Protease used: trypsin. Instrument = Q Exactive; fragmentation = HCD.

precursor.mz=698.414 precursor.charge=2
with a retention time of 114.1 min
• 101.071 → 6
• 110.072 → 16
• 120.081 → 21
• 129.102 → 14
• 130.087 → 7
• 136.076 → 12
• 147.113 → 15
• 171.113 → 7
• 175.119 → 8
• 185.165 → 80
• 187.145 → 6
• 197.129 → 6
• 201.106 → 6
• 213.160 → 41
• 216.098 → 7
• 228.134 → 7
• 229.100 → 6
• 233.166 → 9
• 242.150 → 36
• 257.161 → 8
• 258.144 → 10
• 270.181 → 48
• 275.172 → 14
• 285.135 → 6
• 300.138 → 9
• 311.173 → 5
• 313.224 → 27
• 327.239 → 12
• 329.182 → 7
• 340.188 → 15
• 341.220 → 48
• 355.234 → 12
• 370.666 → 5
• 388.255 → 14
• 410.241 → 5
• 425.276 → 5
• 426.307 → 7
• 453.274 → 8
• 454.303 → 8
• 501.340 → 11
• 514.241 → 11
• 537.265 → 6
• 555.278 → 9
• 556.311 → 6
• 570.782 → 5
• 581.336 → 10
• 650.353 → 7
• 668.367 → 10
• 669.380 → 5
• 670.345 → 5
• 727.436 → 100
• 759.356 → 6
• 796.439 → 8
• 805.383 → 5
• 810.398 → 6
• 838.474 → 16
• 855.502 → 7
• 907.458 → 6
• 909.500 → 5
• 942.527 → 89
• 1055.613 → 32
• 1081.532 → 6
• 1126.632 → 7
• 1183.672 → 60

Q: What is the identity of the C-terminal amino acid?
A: Lysine (K)

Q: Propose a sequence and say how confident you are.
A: VLGAISQPELIQK
Probability: 0.99
Other possibilities: none

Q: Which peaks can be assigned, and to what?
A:
147.11	y1+
275.17	y2+
388.26	y3+
501.34	y4+
727.44	y6+
855.50	y7+
942.53	y8+
1055.61	y9+
1183.67	y11+
213.16	b2+
270.18	b3+
341.22	b4+
454.30	b5+
129.10	y1-H2O+
130.09	y1-NH3+
257.16	y2-H2O+
258.14	y2-NH3+
838.47	y7-NH3+
185.17	a2+
313.22	a4+
426.31	a5+
171.11	int LG
216.10	int SQ
242.15	int IQ
311.17	int ISQ-H2O
329.18	int ISQ
340.19	int PEL
355.23	int LIQ
453.27	int PELI
101.07	Q immonium